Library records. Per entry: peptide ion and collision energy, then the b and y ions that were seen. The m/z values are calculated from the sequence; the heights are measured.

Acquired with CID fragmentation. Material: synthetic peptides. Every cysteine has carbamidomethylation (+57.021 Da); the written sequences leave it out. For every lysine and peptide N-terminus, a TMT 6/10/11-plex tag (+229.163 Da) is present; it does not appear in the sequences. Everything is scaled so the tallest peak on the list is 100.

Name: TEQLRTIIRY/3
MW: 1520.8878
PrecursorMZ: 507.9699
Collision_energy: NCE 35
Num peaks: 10
429.256 50 b5^2
451.266 50 y3
460.260 67 b2
479.780 17 b6^2
531.825 100 y8^2
536.322 67 b7^2
564.350 17 y4
588.319 50 b3
592.864 83 b8^2
665.398 67 y5

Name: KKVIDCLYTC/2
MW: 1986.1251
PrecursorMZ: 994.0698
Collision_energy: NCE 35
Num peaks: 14
587.428 7 b1
636.436 100 b5^2
716.274 18 y5
772.994 25 b7^2
831.301 1 y6
854.525 33 b8^2
905.049 18 b9^2
944.385 4 y7
1043.454 5 y8
1156.839 5 b4
1271.865 13 b5
1400.712 3 y9
1544.980 2 b7
1708.043 2 b8

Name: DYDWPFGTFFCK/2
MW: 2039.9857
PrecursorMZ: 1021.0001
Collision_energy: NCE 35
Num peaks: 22
345.197 6 b1
376.276 4 y1
508.260 5 b2
536.306 6 y2
623.287 100 b3
683.375 7 y3
809.367 27 b4
830.443 8 y4
906.419 2 b5
931.491 4 y5
988.512 11 y6
1053.488 4 b6
1110.509 2 b7
1135.581 6 y7
1211.557 2 b8
1232.634 53 y8
1358.625 2 b9
1418.713 53 y9
1505.694 2 b10
1533.740 3 y10
1665.724 1 b11
1696.803 3 y11

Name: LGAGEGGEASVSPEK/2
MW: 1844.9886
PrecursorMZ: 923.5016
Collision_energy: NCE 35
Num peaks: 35
343.254 7 b1
376.276 37 y1
400.276 7 b2
471.313 8 b3
473.774 11 y7^2
505.318 5 y2
528.334 7 b4
538.295 2 y8^2
566.806 1 y9^2
595.317 2 y10^2
602.371 48 y3
657.377 24 b5
688.349 4 y12^2
689.403 44 y4
714.398 7 b6
723.867 4 y13^2
752.378 6 y14^2
771.420 9 b7
788.472 12 y5
875.504 100 y6
900.462 40 b8
946.541 30 y7
971.500 16 b9
1058.532 20 b10
1075.583 7 y8
1132.605 7 y9
1157.600 20 b11
1189.626 22 y10
1244.632 27 b12
1318.669 6 y11
1341.685 1 b13
1375.690 11 y12
1446.727 6 y13
1470.727 18 b14
1503.749 10 y14

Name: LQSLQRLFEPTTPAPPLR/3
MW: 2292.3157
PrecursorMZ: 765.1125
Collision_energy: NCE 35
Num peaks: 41
325.703 3 y6^2
343.254 10 b1
376.227 2 y7^2
385.256 2 y3
471.313 7 b2
475.277 4 y9^2
478.298 23 b6^2
482.309 15 y4
534.840 8 b7^2
553.346 3 y5
558.345 8 b3
608.374 13 b8^2
650.398 38 y6
669.874 1 y12^2
671.429 11 b4
672.896 100 b9^2
721.422 7 b10^2
747.925 4 y13^2
751.446 33 y7
771.946 8 b11^2
799.488 8 b5
811.954 2 y14^2
822.470 29 b12^2
852.494 4 y8
868.496 5 y15^2
870.996 2 b13^2
906.514 78 b14^2
912.012 18 y16^2
949.547 99 y9
955.589 7 b6
976.042 37 y17^2
1003.567 3 b16^2
1060.109 11 b17^2
1068.673 82 b7
1078.589 10 y10
1215.741 3 b8
1225.658 8 y11
1338.742 7 y12
1344.784 9 b9
1643.932 2 b12
1812.022 2 b14

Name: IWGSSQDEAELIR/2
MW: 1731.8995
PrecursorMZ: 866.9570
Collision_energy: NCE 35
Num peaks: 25
343.254 38 b1
401.287 12 y3
487.251 1 y8^2
529.334 18 b2
530.330 8 y4
530.767 1 y9^2
586.355 27 b3
601.367 36 y5
602.794 15 y11^2
673.387 9 b4
730.409 100 y6
760.419 9 b5
845.436 21 y7
888.478 10 b6
973.495 7 y8
1003.505 91 b7
1060.527 10 y9
1132.547 28 b8
1147.559 16 y10
1203.584 7 b9
1204.580 65 y11
1332.627 30 b10
1390.660 97 y12
1445.711 12 b11
1558.795 19 b12

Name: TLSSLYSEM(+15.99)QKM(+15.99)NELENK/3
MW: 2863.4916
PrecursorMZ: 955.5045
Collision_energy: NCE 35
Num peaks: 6
490.319 100 y2
732.445 100 y4
1067.532 100 y13^2
1124.074 100 y14^2
1188.097 100 b16^2
1245.119 100 b17^2

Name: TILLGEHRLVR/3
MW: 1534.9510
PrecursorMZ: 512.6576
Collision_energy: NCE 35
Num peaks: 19
175.119 10 y1
274.187 2 y2
331.218 4 b1
340.719 100 y5^2
387.271 7 y3
433.751 3 y7^2
444.302 7 b2
490.293 7 y8^2
497.300 5 b7^2
546.835 2 y9^2
557.386 15 b3
575.351 7 b8^2
603.378 5 y10^2
631.893 10 b9^2
670.470 6 b4
680.431 1 y5
681.427 23 b10^2
727.492 5 b5
856.534 26 b6

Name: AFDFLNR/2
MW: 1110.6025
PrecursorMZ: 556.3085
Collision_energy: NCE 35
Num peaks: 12
175.119 5 y1
289.162 1 y2
301.207 8 b1
402.246 2 y3
448.276 7 b2
549.314 61 y4
563.303 100 b3
664.341 4 y5
710.371 21 b4
811.410 8 y6
823.455 16 b5
937.498 15 b6

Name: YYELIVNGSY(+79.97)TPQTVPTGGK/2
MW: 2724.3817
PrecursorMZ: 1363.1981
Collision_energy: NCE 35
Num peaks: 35
393.234 1 b1
433.297 1 y2
490.319 6 y3
556.297 3 b2
591.366 3 y4
685.339 18 b3
688.419 100 y5
729.366 21 y11^2
787.488 13 y6
798.424 26 b4
858.414 3 y14^2
888.535 13 y7
911.508 34 b5
964.490 5 y16^2
1010.576 37 b6
1016.594 6 y8
1021.032 2 y17^2
1085.553 2 y18^2
1113.646 48 y9
1124.619 22 b7
1167.085 4 y19^2
1181.640 10 b8
1214.694 23 y10
1268.672 7 b9
1457.724 5 y11
1511.702 8 b10
1544.756 6 y12
1601.777 14 y13
1612.750 21 b11
1709.802 1 b12
1715.820 15 y14
1814.889 11 y15
1837.861 6 b13
1927.973 4 y16
1938.909 3 b14

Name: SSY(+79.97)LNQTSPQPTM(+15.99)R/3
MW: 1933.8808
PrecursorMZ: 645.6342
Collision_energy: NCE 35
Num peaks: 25
212.105 2 y3^2
260.631 3 y4^2
317.202 6 b1
322.154 12 y2
373.187 71 y6^2
404.234 6 b2
416.703 36 y7^2
423.202 4 y3
467.227 23 y8^2
520.255 100 y4
531.256 36 y9^2
588.277 64 y10^2
648.313 1 y5
745.366 99 y6
760.348 18 b4
766.334 5 y12^2
809.850 8 y13^2
832.398 58 y7
874.391 18 b5
933.446 24 y8
1002.450 15 b6
1061.504 3 y9
1103.497 13 b7
1175.547 2 y10
1190.529 23 b8